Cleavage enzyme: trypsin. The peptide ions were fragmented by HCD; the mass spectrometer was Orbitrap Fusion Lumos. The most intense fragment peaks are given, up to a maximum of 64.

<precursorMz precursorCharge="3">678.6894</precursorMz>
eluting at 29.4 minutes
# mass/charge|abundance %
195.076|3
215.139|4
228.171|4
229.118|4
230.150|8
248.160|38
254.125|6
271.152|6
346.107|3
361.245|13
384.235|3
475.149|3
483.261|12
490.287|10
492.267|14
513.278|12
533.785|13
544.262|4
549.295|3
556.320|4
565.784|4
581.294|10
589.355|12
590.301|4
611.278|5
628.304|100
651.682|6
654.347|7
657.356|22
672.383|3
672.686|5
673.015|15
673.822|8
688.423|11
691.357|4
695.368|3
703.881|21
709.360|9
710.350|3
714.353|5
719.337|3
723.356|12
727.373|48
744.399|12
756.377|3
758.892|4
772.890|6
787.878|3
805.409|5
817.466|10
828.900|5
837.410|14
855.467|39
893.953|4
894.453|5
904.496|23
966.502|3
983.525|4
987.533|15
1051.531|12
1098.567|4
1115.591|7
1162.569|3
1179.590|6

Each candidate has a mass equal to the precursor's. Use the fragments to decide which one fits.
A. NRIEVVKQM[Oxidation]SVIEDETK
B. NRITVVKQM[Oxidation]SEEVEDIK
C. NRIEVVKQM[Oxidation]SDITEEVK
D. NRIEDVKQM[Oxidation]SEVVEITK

It is D, NRIEDVKQM[Oxidation]SEVVEITK. b and y ions matched in the spectrum: 5 for A, 2 for B, 3 for C and 26 for D.

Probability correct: 0.99
Peaks accounted for: 215.14 int IT, 228.17 int VK, 229.12 int EV, 230.15 y(2)-H2O, 248.16 y(2), 254.13 b(2)-NH3, 271.15 b(2), 361.25 y(3), 384.24 b(3), 483.26 b(8)-H2O++, 490.29 y(4), 492.27 b(8)++, 513.28 b(4), 565.78 b(9)++, 581.29 y(10)-H2O++, 589.36 y(5), 590.30 y(10)++, 611.28 b(5)-NH3, 628.30 b(5), 654.35 y(11)++, 657.36 parent-CH4SO+++, 672.69 parent-H2O+++, 673.02 parent-NH3+++, 673.82 b(11)++, 688.42 y(6), 695.37 y(12)-NH3++, 703.88 y(12)++, 709.36 b(6)-H2O, 710.35 b(6)-NH3, 714.35 b(12)-H2O++, 723.36 b(12)++, 727.37 b(6), 772.89 b(13)++, 817.47 y(7), 828.90 b(14)-NH3++, 837.41 b(14)++, 855.47 b(7), 893.95 b(15)++, 894.45 b(15)++ isotope, 904.50 y(8), 966.50 b(8)-NH3, 983.53 b(8), 987.53 y(9)-CH4SO, 1051.53 y(9), 1115.59 y(10)-CH4SO, 1162.57 y(10)-NH3, 1179.59 y(10)